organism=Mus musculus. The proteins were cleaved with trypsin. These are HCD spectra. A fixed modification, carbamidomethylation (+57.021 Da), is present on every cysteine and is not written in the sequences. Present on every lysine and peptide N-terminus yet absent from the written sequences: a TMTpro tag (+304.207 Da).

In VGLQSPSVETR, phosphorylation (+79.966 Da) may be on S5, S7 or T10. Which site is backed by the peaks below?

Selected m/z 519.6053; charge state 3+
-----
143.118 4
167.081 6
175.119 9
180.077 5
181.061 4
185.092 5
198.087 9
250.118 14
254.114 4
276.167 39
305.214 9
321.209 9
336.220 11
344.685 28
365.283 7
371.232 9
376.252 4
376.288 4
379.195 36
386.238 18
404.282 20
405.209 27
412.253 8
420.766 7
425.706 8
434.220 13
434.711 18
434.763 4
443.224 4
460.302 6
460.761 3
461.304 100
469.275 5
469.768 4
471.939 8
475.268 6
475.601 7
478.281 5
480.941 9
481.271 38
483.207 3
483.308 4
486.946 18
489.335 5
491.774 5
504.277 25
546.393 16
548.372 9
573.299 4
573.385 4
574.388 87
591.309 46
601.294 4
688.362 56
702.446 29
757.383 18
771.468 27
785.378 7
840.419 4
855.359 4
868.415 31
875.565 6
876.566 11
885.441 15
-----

The site turns out to be S5: VGLQS(+79.97)PSVETR. The ion evidence from y6++ at 344.685, y5+ at 591.309 and y6+ at 688.362 matches a modified S5 and not a modification on S7. Supporting ion data: y2+ at 276.167, y5+ at 591.309 and y6+ at 688.362. Fit: S5, not T10.

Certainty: 0.99
Ions assigned:
167.081	internal-PS-H2O
175.119	y1+
185.092	internal-PS
276.167	y2+
305.214	whole tag
344.685	y6++
376.288	a1+
379.195	y7-H3PO4++
404.282	b1+
405.209	y3+
443.224	y8-H3PO4++
461.304	b2+
483.207	y8-H2O++
486.946	prec-H3PO4+++
504.277	y4+
546.393	a3+
573.299	y5-H2O+
574.388	b3+
591.309	y5+
688.362	y6+
702.446	b4+
757.383	y7-H3PO4+
771.468	b5-H3PO4+
855.359	y7+
885.441	y8-H3PO4+